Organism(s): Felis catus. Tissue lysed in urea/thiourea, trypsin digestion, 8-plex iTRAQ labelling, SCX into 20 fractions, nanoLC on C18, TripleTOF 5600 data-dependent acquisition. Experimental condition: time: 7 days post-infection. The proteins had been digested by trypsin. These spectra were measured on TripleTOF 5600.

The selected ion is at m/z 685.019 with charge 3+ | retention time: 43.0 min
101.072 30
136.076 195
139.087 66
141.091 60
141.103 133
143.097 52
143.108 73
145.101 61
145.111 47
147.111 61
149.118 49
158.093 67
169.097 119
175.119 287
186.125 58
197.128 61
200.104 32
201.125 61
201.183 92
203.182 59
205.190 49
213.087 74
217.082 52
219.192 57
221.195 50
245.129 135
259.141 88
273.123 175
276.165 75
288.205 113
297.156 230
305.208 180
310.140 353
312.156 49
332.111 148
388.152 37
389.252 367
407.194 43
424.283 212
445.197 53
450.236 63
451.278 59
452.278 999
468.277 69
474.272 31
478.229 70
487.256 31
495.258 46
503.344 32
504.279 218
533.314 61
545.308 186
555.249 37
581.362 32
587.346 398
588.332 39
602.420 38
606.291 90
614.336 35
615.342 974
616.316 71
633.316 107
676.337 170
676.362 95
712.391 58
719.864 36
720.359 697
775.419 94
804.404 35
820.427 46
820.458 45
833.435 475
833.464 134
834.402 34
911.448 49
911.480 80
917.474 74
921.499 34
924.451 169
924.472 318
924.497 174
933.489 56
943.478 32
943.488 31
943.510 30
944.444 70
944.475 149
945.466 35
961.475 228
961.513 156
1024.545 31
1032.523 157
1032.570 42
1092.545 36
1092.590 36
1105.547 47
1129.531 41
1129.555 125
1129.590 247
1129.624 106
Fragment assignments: 101.072: imm. Q; 136.076: imm. Y; 141.103: int. PA-CO; 158.093: y1-NH3; 169.097: int. PA; 175.119: y1; 186.125: y3-H2O^2; 200.104: int. AQ; 213.087: int. PD; 217.082: int. SE; 259.141: y2-NH3; 276.165: y2; 297.156: int. PAQ; 310.140: int. PPD; 389.252: y3; 407.194: int. PPDP; 424.283: a1; 452.278: b1; 478.229: int. PPDPA; 487.256: y4-NH3; 504.279: y4; 587.346: a2; 615.342: b2; 633.316: y5; 712.391: b3; 719.864: y13^2; 720.359: y6; 833.435: y7; 924.472: b5; 943.488: y8-H2O; 944.475: y8-NH3; 961.513: y8; 1032.523: y9; 1092.545: b7; 1129.590: y10
ID: (itraq8)-FYPPDPAQLSEDITR
Probability correct: 99%
Other possibilities: none in contention
Modifications: an iTRAQ 8-plex tag on the N-terminus; Formula: C86[13C]7H141N22[15N]O29; Explained intensity: 61%; Bond coverage: 13 of 14; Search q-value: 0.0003; Taxon: Felis catus